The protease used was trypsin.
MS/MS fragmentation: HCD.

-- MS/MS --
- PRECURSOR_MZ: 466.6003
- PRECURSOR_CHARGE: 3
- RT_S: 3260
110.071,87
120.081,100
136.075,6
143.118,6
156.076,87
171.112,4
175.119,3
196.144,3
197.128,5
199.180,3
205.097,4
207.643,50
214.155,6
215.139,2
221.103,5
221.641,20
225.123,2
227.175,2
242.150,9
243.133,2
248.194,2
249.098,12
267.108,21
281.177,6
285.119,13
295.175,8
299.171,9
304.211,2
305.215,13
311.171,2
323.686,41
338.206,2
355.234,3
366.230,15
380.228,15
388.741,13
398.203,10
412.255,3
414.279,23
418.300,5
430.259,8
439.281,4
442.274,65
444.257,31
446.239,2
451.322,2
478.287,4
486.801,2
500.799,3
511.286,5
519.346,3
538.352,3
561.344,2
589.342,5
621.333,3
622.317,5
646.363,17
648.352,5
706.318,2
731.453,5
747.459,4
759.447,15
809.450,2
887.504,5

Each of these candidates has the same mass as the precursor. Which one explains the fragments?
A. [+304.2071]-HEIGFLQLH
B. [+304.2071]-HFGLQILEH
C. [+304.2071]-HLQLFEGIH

Select B ([+304.2071]-HFGLQILEH).

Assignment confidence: 0.99
Labelled peaks: 110.07: imm(H), 120.08: imm(F), 143.12: internal GL-CO, 156.08: y1, 171.11: internal GL, 199.18: internal IL-CO, 205.10: internal FG, 214.16: internal LQ-CO, 215.14: internal LE-CO, 221.64: b1(2+), 225.12: internal LE-H2O, 227.18: internal IL, 242.15: internal LQ, 243.13: internal LE, 267.11: y2-H2O, 285.12: y2, 295.18: b2(2+), 299.17: internal GLQ, 305.22: cleaved tag, 311.17: y5-H2O(2+), 323.69: b3(2+), 355.23: internal LQI, 380.23: b4(2+), 398.20: y3, 412.26: internal GLQI, 414.28: a1, 442.27: b1, 444.26: b5(2+), 446.24: internal FGLQ, 500.80: b6(2+), 511.29: y4, 561.34: a2, 589.34: b2, 621.33: y5-H2O, 622.32: y5-NH3, 646.36: b3, 731.45: a4, 759.45: b4, 809.45: y7, 887.50: b5